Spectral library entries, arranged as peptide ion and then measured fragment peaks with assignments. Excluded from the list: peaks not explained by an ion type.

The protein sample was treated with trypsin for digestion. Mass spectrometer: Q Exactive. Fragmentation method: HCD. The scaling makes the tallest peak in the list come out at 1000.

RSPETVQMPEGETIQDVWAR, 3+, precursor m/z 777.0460
175.119, 518 y1; 246.157, 184 y2; 326.675, 187 b6-H2O 2+; 413.169, 150 int(PEGE); 432.239, 208 y3;
531.302, 205 y4; 571.285, 273 b5; 646.332, 303 y5; 670.354, 379 b6; 691.838, 143 y12-H2O 2+;
700.847, 602 y12 2+; 757.368, 149 y6-NH3; 766.364, 186 y13 2+; 774.387, 697 y6; 798.410, 934 b7;
830.399, 183 y14 2+; 833.412, 366 b15-H2O 2+; 887.478, 321 y7; 901.461, 409 a8; 929.450, 1000 b8;
988.526, 313 y8; 1155.553, 155 b10; 1156.555, 156 b10 M+1; 1174.592, 285 y10; 1303.637, 135 y11;
1400.686, 608 y12
Match confidence: 99%

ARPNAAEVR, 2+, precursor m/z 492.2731
70.066, 115 immonium P; 72.082, 180 immonium V; 84.045, 50 immonium E-H2O; 102.055, 48 immonium E; 112.087, 67 immonium R-NH3;
115.087, 111 int(AA-CO); 143.082, 75 int(AA); 158.093, 99 y1-NH3; 175.119, 618 y1; 211.119, 510 b2-NH3;
212.103, 36 int(PN); 228.146, 260 b2; 229.119, 18 int(EV); 257.162, 75 y2-NH3; 274.187, 1000 y2;
283.140, 16 int(PNA); 291.162, 30 b6 2+; 355.682, 34 b7 2+; 378.704, 305 y7 2+; 403.231, 103 y3;
448.243, 55 y8-NH3 2+; 456.753, 34 y8 2+; 483.267, 56 parent-H2O 2+; 483.763, 114 parent-NH3 2+; 510.279, 16 b5;
545.307, 33 y5; 581.313, 66 b6; 659.344, 17 y6; 682.364, 119 a7; 710.358, 717 b7;
739.378, 31 y7-NH3; 756.400, 511 y7; 781.432, 45 a8; 809.428, 82 b8
Match confidence: 99%

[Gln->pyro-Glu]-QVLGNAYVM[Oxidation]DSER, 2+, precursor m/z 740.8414
102.056, 62 immonium E; 136.076, 275 immonium Y; 175.119, 374 y1; 183.113, 97 a2; 243.110, 99 int(GNA);
285.156, 373 int(LGN); 296.197, 65 a3; 304.162, 79 y2; 324.192, 306 b3; 356.192, 74 int(LGNA);
381.213, 88 b4; 391.195, 182 y3; 467.260, 67 a5; 495.258, 169 b5; 506.220, 207 y4;
566.294, 1000 b6; 589.259, 82 y5-CH4SO; 627.277, 62 y11-NH3 2+; 653.255, 486 y5; 688.327, 271 y6-CH4SO;
752.324, 749 y6; 851.388, 329 y7-CH4SO; 915.384, 711 y7; 986.426, 381 y8; 1036.463, 78 y9-CH4SO;
1100.467, 98 y9; 1140.458, 81 y10-NH3; 1157.494, 102 y10
Match confidence: 99%